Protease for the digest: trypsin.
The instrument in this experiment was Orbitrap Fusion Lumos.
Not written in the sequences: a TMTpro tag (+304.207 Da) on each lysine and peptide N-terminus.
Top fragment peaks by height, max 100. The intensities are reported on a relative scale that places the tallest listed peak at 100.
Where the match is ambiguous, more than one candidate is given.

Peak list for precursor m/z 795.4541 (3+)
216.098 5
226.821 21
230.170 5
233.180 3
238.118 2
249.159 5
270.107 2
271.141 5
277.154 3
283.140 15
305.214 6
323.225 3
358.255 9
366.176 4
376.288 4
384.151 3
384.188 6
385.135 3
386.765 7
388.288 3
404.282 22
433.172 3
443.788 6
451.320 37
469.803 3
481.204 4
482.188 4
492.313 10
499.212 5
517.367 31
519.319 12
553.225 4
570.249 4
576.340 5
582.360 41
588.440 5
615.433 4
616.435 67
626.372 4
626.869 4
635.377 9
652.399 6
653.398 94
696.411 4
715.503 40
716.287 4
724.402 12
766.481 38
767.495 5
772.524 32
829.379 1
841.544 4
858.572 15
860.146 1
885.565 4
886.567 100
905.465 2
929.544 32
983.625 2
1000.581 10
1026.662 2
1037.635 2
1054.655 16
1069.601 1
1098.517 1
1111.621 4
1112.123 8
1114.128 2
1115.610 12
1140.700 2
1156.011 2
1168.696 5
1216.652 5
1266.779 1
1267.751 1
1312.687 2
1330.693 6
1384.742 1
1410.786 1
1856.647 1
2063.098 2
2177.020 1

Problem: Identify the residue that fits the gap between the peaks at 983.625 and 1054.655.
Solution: The gap amounts to 71.030; the matching residue is alanine (A) at residue mass 71.037.

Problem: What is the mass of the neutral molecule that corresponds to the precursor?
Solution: 2383.340 Da, obtained as 3 × (m/z − 1.00728).

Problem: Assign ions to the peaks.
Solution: 451.320 = y1 +K | 582.360 = y2 +M | 653.398 = y3 +A | 766.481 = y4 +I | 929.544 = y5 +Y | 1000.581 = y6 +A | 1115.610 = y7 +N[Deamidated] | 1216.652 = y8 +T | 1330.693 = y9 +N | 404.282 = b1 +V | 517.367 = b2 +L | 616.435 = b3 +V | 715.503 = b4 +V | 772.524 = b5 +G | 886.567 = b6 +N | 983.625 = b7 +P | 1054.655 = b8 +A | 1168.696 = b9 +N | 1312.687 = y9-H2O | 1037.635 = b8-NH3 | 376.288 = a1 | 588.440 = a3 | 858.572 = a6 | 1026.662 = a8 | 1140.700 = a9 | 216.098 = int(NT) | 249.159 = int(YI-CO) | 271.141 = int(VGN) | 277.154 = int(YI) | 283.140 = int(NPA) | 384.188 = int(PANT) | 499.212 = int(PANTN[Deamidated]) | 570.249 = int(PANTN[Deamidated]A) | 305.214 = intact tag

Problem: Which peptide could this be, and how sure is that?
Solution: VLVVGNPANTN[Deamidated]AYIAMK (confidence 0.99)

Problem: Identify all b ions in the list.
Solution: b1, b2, b3, b4, b5, b6, b7, b8 and b9.

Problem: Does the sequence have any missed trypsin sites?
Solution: The peptide contains none.

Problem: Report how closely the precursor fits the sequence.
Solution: The calculated m/z comes out at 795.4550, for an error of -1.1 ppm.